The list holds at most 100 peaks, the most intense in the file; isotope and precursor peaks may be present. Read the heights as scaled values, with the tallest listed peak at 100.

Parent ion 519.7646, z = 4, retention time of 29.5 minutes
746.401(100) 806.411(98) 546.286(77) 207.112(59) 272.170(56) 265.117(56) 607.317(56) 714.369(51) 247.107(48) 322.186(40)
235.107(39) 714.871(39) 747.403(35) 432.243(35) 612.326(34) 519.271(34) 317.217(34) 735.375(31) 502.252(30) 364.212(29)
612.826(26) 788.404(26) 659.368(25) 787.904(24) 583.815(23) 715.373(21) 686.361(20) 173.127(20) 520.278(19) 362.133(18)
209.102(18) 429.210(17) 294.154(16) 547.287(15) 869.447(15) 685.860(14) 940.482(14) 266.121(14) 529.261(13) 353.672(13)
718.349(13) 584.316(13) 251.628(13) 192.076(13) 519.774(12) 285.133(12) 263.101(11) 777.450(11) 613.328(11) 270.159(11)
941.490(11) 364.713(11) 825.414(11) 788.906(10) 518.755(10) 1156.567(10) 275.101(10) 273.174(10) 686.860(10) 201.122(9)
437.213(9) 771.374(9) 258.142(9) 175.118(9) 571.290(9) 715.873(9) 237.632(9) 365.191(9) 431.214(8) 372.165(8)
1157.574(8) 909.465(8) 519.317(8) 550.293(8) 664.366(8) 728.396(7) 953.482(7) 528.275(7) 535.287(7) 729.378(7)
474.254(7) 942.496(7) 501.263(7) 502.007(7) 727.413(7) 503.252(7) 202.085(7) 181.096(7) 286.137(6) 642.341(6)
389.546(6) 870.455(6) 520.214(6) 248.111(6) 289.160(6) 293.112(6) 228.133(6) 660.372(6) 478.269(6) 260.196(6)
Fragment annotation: y1 (175.12), b2 (209.10), b5^2+ (251.63), y2 (272.17), y2 13C (273.17), int. DLG (286.14), int. HGV (294.15), b7^2+ (353.67), y6^2+ (364.21), y6^2+ 13C (364.71), b4 (365.19), y10^3+ (389.55), int. HGVH (431.21), a5 (474.25), y8^2+ (478.27), y18^4+ (502.01), b5 (502.25), b5 13C (503.25), y9^2+ (535.29), y15^3+ (571.29), y10^2+ (583.82), y10^2+ 13C (584.32), y11^2+ (612.33), y11^2+ 13C (612.83), y11^2+ 13C2 (613.33), y12^2+ (685.86), y12^2+ 13C (686.36), y12^2+ 13C2 (686.86), y13^2+ (714.37), y13^2+ 13C (714.87), y13^2+ 13C2 (715.37), y13^2+ 13C3 (715.87), y6 (727.41), y14^2+ (787.90), y14^2+ 13C (788.40), y14^2+ 13C2 (788.91), y7-NH3 (825.41)
Putative IDs: {"AHGVHFGFGPNLDLGREPR": 0.99}
Monoisotopic mass: 2075.0449 Da
Error: -7.5 ppm
Intensity explained: 33%
Bond coverage: 13 of 18
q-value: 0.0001
Taxon: Flavobacterium johnsoniae
Measured neutral mass: 2075.029 Da
Stretches of unproven order: G3-V4, L12-D13, L14-E17

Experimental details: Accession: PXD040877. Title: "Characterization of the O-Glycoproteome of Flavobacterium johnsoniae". Sample: Flavobacterium johnsoniae UW101. Recorded for this sample: strain: UW101; material: soluble fraction; extract: SDS-PAGE gel bands, trypsin digest. Digestion protease: trypsin. Note that the instrument was Orbitrap Fusion Lumos.